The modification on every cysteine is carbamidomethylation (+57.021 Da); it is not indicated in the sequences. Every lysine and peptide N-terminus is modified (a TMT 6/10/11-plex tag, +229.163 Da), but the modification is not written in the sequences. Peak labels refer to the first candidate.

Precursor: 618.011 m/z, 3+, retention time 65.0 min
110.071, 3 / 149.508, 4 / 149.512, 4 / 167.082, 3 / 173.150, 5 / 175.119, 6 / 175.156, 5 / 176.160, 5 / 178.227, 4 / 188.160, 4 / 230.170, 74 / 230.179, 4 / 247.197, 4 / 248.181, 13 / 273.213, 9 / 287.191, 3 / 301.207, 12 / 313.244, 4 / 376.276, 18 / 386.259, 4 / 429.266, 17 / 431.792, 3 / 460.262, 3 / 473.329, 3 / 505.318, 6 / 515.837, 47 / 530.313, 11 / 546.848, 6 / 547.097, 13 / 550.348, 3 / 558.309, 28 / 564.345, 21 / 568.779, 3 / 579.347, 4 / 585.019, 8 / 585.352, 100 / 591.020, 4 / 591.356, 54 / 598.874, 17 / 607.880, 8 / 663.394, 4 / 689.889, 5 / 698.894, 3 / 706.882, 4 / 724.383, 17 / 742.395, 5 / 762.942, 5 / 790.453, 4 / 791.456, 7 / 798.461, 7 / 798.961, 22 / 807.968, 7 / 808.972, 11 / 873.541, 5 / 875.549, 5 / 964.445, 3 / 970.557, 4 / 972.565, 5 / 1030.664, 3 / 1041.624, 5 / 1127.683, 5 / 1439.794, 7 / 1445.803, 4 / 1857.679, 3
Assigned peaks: 376.276: y1 +K, 505.318: y2 +E, 431.792: y3^2 +K, 1030.664: y5 +PA, 515.837: y5^2, 301.207: b1 +A, 429.266: b2 +Q, 558.309: b3 +E, 550.348: y6-H3PO4^2, 598.874: y7-H3PO4^2, 663.394: y8-H3PO4^2, 724.383: b5-H3PO4, 689.889: b9-H3PO4^2, 273.213: a1, 530.313: a3, 585.352: parent-H3PO4^3, 230.170: tag ion
Candidates: {"AQEPS(+79.97)PAKEK": "99%"}
Molecular formula: C70[13C]12H138N16[15N]3O26P
Calculated monoisotopic mass: 1851.0112 Da
Intensity explained: 54%
Bond coverage: 7 of 9
Source protein: Ubiquitin carboxyl-terminal hydrolase 42 (Usp42, B2RQC2)
Position in protein: 932-941
Species: Mus musculus

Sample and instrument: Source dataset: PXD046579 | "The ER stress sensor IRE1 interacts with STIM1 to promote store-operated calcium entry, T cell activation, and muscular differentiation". Derived from Mus musculus. Sample conditions: strain: mouse embryonic fibroblasts; material: cells; medium: 25 mM glucose medium; extract: Fe-NTA phosphopeptide enrichment; mixed genotypes: IRE1 knockout and IRE1 knockout with IRE1-HA re-expression. Proteins were subjected to digestion with trypsin. MS2 spectra: HCD, acquired on Orbitrap Fusion Lumos.